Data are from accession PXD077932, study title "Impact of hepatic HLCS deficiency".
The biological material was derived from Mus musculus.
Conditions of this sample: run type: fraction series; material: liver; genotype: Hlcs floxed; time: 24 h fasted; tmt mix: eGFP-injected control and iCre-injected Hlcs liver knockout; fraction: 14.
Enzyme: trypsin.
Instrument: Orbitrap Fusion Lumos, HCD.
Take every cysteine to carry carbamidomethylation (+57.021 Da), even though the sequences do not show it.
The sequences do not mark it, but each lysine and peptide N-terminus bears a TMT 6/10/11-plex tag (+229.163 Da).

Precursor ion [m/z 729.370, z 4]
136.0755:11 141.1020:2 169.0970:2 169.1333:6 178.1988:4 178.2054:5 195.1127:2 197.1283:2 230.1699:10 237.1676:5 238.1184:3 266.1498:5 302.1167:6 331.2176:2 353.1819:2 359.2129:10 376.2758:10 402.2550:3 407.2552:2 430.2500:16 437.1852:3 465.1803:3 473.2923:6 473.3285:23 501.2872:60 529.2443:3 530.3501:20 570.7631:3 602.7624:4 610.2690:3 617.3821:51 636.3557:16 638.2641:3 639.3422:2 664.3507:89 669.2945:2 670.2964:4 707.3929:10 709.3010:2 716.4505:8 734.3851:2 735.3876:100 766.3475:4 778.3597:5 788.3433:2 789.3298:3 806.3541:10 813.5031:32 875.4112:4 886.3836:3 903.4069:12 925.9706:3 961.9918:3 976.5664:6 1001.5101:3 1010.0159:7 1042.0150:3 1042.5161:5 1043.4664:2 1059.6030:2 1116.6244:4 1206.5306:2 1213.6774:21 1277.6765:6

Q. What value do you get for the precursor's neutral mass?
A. 2913.451 Da, obtained as 4 × (m/z − 1.00728).

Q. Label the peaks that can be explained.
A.
y1 +K	376.28
y2 +P	473.33
y2 2+	237.17
y3 +G	530.35
y4 +S	617.38
y5 +V	716.45
y6 +P	813.50
y6 2+	407.26
y7 +Y	976.57
y10 +PGM[+15.9949]	1277.68
y10 2+	639.34
y18 2+	1042.02
b1 +E	359.21
b2 +A	430.25
b3 +A	501.29
b4 +Y	664.35
b5 +A	735.39
y8-CH4SO	1059.60
y9-CH4SO	1116.62
y10-CH4SO	1213.68
y18-CH4SO 2+	1010.02
a1	331.22
a2	402.26
a3	473.29
a4	636.36
a5	707.39
AP-CO internal	141.10
AP internal	169.10
PV-CO internal	169.13
PP internal	195.11
PV internal	197.13
APP internal	266.15
PGM[+15.9949] internal	302.12
PPAS internal	353.18
PGM[+15.9949]Y internal	465.18
Y immonium	136.08
tag ion	230.17
y18 2+ isotope	1042.52

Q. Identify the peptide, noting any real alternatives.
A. EAAYAPPASGNQNHPGM[+15.9949]YPVSGPK - high

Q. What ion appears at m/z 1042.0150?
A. That peak, m/z 1042.0150, is y18 2+: the last 18 residues (PASGNQNHPGMYPVSGPK), charge 2+.

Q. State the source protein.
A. Lipoma-preferred partner homolog (Lpp, Q8BFW7), residues 330 to 353.